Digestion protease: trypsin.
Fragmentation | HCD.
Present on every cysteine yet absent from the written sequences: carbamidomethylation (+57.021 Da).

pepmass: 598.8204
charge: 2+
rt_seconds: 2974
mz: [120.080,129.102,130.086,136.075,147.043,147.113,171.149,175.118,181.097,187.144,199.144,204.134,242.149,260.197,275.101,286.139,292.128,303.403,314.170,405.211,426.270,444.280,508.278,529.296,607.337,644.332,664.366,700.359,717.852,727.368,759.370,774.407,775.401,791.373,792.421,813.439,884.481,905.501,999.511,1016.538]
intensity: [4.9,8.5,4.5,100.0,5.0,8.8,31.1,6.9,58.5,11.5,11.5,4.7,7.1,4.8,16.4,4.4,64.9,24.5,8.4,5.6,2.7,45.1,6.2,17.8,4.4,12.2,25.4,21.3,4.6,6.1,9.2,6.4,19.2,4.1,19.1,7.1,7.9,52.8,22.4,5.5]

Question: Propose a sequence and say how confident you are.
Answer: YQIQGYPSIK - very strong

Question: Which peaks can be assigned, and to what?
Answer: 147.113 y1, 260.197 y2, 444.280 y4, 607.337 y5, 664.366 y6, 792.421 y7, 905.501 y8, 292.128 b2, 405.211 b3, 129.102 y1-H2O, 130.086 y1-NH3, 426.270 y4-H2O, 774.407 y7-H2O, 775.401 y7-NH3, 1016.538 y9-NH3, 508.278 y9-H2O++, 275.101 b2-NH3, 242.149 internal-QI, 136.075 immonium Y